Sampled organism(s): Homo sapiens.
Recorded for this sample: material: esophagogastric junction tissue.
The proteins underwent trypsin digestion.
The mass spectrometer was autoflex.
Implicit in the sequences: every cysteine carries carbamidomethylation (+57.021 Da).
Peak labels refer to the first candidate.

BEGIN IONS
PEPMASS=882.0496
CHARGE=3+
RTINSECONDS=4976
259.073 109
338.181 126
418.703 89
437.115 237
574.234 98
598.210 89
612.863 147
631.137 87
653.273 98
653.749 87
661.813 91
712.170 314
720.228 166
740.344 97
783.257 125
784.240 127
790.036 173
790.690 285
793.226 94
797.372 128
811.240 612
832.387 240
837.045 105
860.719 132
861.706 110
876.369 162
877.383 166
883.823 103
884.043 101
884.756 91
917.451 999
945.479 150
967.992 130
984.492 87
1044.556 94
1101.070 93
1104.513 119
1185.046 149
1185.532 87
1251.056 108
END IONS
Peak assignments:
  338.181 y2
  832.387 y6
  945.479 y7
  917.451 y15^2
  1104.513 y18^2
  437.115 b3
  712.170 b5
  811.240 b6
  259.073 b2-H2O
  793.226 b6-H2O
  860.719 precursor-CH4SO^3
  876.369 precursor-NH3^3
Candidate peptides:
  M[Oxidation]ECCDVPAETLYDVLHDIEYR | 0.90
PTMs: oxidation on M1
Chemical formula: C112H170N28O40S3
Theoretical neutral mass: 2643.1291 Da
Precursor error: -0.8 ppm
Intensity explained: 50%
Bond coverage: 6 of 20
Species: Homo sapiens
Observed mass: 2643.127 Da
Order not shown by the fragments: M1-C3, C4-D5, P7-V14, H16-E19, Y20-R21